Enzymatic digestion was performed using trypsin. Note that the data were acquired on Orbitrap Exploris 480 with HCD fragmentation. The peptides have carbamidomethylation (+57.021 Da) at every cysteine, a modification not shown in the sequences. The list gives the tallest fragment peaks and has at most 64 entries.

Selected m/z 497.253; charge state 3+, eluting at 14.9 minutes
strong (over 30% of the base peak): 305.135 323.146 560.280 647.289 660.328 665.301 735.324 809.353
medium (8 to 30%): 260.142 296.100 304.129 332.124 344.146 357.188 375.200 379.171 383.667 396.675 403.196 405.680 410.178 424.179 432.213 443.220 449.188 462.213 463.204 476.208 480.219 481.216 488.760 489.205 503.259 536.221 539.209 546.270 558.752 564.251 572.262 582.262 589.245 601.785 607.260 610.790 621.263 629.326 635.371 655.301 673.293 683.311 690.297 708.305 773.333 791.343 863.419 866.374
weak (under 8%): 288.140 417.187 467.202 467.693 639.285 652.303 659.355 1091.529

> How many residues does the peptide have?
Residues: 12.

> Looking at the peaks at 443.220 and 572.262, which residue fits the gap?
A difference of 129.042 is observed; it matches glutamate (E), residue mass 129.043.

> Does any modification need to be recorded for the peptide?
None to report.

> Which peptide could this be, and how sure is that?
AVVEDLKYEHMR
Assignment confidence: high

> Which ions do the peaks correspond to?
660.328 (y10++) | 735.324 (y5+) | 610.790 (y9++) | 546.270 (y8++) | 863.419 (y6+) | 488.760 (y7++) | 572.262 (y4+) | 601.785 (y9-H2O++) | 432.213 (y6++) | 443.220 (y3+) | 1091.529 (y8+)

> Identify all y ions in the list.
y3, y4, y5, y6, y7, y8, y9 and y10.

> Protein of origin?
Polyribonucleotide nucleotidyltransferase (pnp, Q1DAM1), residues 296 to 307.